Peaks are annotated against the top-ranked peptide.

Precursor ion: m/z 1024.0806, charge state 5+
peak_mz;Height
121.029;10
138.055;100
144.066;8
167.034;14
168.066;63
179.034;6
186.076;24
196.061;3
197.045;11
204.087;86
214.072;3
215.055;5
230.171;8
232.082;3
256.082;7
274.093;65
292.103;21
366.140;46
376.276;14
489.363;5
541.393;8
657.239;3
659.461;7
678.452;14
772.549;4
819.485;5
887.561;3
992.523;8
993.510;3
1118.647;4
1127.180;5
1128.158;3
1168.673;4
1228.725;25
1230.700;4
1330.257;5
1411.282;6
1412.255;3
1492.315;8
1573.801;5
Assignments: 376.276 y1, 489.363 y2, 659.461 y4, 772.549 y5, 541.393 b3, 678.452 b4, 138.055 ox HexNAc fragment, 144.066 ox HexNAc fragment, 168.066 ox HexNAc-2H2O, 186.076 ox HexNAc-H2O, 204.087 ox HexNAc, 274.093 ox NeuAc-H2O, 292.103 ox NeuAc, 366.140 ox HexHexNAc, 657.239 ox HexHexNAcNeuAc, 819.485 Y1^3, 1127.180 Y0^2, 1228.725 Y1^2, 1330.257 Y2^2, 1411.282 Y3^2, 1492.315 Y4^2, 230.171 tag ion
Call: [+229.1629]-VVLHPN[+2861.0001]YSQVDIGLIK[+229.1629] picked at isotope +2
Conf.: good
Next best: none found
PTMs: a TMT 6/10/11-plex tag on the N-terminus, an N-glycan of composition HexNAc5Hex6NeuAc3 on N6 and a TMT 6/10/11-plex tag on K16; Elemental formula: C208[13C]8H351N31[15N]2O106; Explained intensity: 84%; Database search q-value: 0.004; Protein match: Haptoglobin (HP, P00738); Neutral mass: 5115.367 Da (M+2 peak); Stretches of unproven order: V1-L3, P5-D11, G13-L14

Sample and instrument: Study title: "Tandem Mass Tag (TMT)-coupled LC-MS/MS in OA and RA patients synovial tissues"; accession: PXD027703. Sample organism: Homo sapiens. Sample details: run type: fraction series; material: synovial tissue; mixed groups: rheumatoid arthritis pools and osteoarthritis pools; extract: high pH reversed-phase peptide fraction. Peptides were generated by digestion with trypsin. Mass spectrometer Q Exactive, fragmentation HCD.